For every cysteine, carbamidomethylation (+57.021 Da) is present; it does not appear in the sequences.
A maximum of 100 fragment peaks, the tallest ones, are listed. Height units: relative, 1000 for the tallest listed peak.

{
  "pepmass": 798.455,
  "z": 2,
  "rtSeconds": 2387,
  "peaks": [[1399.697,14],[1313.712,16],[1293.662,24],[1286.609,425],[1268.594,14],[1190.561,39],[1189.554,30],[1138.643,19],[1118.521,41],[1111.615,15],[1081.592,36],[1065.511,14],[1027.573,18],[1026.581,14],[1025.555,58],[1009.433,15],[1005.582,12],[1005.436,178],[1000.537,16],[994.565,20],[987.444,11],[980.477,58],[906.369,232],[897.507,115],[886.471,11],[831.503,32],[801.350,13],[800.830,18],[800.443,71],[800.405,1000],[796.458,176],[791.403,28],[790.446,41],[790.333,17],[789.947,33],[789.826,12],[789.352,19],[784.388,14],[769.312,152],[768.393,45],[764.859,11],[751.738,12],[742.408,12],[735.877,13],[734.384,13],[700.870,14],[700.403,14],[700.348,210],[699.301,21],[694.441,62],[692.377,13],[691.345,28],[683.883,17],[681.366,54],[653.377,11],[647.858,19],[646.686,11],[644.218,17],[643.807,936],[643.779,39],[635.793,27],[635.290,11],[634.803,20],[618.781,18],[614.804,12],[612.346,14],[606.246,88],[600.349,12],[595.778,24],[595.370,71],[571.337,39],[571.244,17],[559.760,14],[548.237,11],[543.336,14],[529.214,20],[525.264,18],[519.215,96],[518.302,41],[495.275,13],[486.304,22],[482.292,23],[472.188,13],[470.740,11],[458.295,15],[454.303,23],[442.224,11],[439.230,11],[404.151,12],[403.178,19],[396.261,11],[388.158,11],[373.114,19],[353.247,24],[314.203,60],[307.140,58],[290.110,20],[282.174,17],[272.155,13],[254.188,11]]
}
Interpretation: LVASSLQTPVNPITR
Assignment confidence: 90%
Elemental formula: C70H122N20O22 | Intensity explained: 11% | Cleavages seen: 7 of 14 | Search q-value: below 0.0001 | Measured neutral mass: 1594.895 Da | Residues the ladder does not order: L1-V2, A3-S5, Q7-T8, P12-R15
Peak labels: 486.304 y4, 600.349 y5, 796.458 y7, 1025.555 y9, 1138.643 y10, 692.377 y13 2+, 571.337 b6, 800.443 b8, 897.507 b9, 647.858 y12-H2O 2+, 789.947 p-NH3 2+, 790.446 p-NH3 2+ M+1

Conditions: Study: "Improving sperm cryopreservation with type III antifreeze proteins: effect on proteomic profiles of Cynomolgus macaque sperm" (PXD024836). Sample conditions: organism: Macaca fascicularis; material: sperm. Proteins were subjected to digestion with trypsin. MS/MS acquired on timsTOF Pro.